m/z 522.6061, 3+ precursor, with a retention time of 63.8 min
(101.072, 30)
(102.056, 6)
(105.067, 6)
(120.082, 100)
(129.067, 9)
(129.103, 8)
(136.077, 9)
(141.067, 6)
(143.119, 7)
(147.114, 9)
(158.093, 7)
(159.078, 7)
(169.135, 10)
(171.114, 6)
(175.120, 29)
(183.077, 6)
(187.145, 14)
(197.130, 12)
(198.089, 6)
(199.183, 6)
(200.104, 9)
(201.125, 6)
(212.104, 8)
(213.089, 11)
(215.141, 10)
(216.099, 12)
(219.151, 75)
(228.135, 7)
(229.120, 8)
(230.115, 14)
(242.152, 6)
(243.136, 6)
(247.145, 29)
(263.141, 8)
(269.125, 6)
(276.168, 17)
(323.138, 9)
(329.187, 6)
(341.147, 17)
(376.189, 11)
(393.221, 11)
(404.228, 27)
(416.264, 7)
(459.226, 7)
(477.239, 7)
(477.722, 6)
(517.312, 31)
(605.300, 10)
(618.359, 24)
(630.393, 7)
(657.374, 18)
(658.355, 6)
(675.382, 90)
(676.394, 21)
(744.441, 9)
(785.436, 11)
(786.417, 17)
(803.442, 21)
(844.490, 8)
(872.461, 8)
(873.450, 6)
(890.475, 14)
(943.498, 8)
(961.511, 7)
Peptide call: FVETQASQGTLQTR
Conf.: 0.99
Modifications: none; Theoretical neutral mass: 1564.7845 Da; Precursor error: +7.6 ppm; Intensity explained: 79%; Bonds covered: 12 of 13; From protein: DNA-dependent protein kinase catalytic subunit (PRKDC, P78527); Protein positions: 2606-2619
Interpreted peaks: 101.072 imm(Q), 102.056 imm(E), 120.082 imm(F), 141.067 internal-AS-H2O, 158.093 y_1-NH3+, 159.078 internal-AS, 175.120 y_1+, 187.145 internal-TL-CO, 197.130 internal-TL-H2O, 198.089 internal-SQ-H2O, 200.104 internal-QA, 201.125 internal-VE-CO, 212.104 internal-TQ-H2O, 215.141 internal-TL, 216.099 internal-SQ, 219.151 a_2+, 229.120 internal-VE, 230.115 internal-TQ, 242.152 internal-LQ, 247.145 b_2+, 276.168 y_2+, 329.187 y_6-H2O++, 376.189 b_3+, 393.221 y_7-H2O++, 404.228 y_3+, 459.226 b_4-H2O+, 477.239 b_4+, 517.312 y_4+, 605.300 b_5+, 618.359 y_5+, 657.374 y_6-H2O+, 658.355 y_6-NH3+, 675.382 y_6+, 785.436 y_7-H2O+, 786.417 y_7-NH3+, 803.442 y_7+, 872.461 y_8-H2O+, 873.450 y_8-NH3+, 890.475 y_8+, 943.498 y_9-H2O+, 961.511 y_9+

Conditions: Taxonomy: Homo sapiens. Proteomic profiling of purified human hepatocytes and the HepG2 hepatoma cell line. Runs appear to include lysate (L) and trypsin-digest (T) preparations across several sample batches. Sample conditions: method: Q Exactive, LC-MS/MS. Fragment ions were generated by HCD.